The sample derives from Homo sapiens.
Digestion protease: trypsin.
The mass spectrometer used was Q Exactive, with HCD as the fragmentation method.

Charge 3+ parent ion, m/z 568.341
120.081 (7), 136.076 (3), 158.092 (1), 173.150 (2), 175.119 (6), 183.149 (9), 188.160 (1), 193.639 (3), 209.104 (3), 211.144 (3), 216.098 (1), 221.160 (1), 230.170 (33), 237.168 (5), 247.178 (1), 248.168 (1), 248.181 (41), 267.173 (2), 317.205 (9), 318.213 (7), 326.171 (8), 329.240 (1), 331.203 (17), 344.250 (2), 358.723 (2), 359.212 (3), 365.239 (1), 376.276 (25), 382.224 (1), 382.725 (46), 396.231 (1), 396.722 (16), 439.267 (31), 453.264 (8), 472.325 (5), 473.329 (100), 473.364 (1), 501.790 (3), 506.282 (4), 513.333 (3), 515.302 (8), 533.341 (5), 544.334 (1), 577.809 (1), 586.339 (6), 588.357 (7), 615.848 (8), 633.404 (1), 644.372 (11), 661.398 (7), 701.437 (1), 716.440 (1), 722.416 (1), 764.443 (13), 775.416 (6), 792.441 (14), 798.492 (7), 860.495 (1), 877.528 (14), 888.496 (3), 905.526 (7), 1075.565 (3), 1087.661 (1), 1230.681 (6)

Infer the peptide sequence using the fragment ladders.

Precursor m/z 568.341, charge 3+, neutral mass 1702.001 Da.

y-ion series, C-terminus onward, starting at 19.018 (water plus a proton):
y1 376.276: +357.258 = K(+229.16)
y2 473.329: +97.053 = P
y3 588.357: +115.028 = D
y4 701.437: +113.080 = L/I
y5 798.492: +97.055 = P
From the end of the y ladder to the whole peptide (MH+): 904.52 = a gap, left open

The b series goes from the N-terminus, and its starting value is a proton (1.007):
b2 533.341: +532.334 = tentatively F + R, after taking off the terminal +229.16, order unknown
b3 661.398: +128.057 = Q
b4 792.441: +131.043 = M
b5 905.526: +113.085 = L/I
b ion 1230.681: +325.155 = a gap, left open
The whole peptide (MH+ - H2O) lies 454.32 above the last b ion, matching tentatively K(+229.16) + P, order unknown

Together the steps give <532.334>QMLPLDPK(tmt), with each open stretch written as its mass. L stands for leucine or isoleucine, which have the same mass.

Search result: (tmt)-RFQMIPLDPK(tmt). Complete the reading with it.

The gap of 532.334 is (tmt)-RF, calculated 532.332.
The peptide's calculated mass is 1702.001 Da.

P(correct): 0.99
Assigned peaks:
m/z 473.329: y2
m/z 230.170: intact tag
m/z 376.276: y1
m/z 331.203: b3^2
m/z 396.722: b4^2
m/z 792.441: b4
m/z 877.528: a5
m/z 764.443: a4
m/z 644.372: b3-17
m/z 183.149: internal IP-28
m/z 453.264: b5^2
m/z 615.848: b8^2
m/z 326.171: internal PLD
m/z 120.081: imm(F)
m/z 798.492: y5
m/z 588.357: y3
m/z 661.398: b3
m/z 905.526: b5
m/z 775.416: b4-17
m/z 1230.681: b8
m/z 533.341: b2
m/z 237.168: y2^2
m/z 501.790: b6^2
m/z 211.144: internal IP
m/z 888.496: b5-17
m/z 193.639: b1^2
m/z 267.173: b2^2
m/z 701.437: y4
m/z 633.404: a3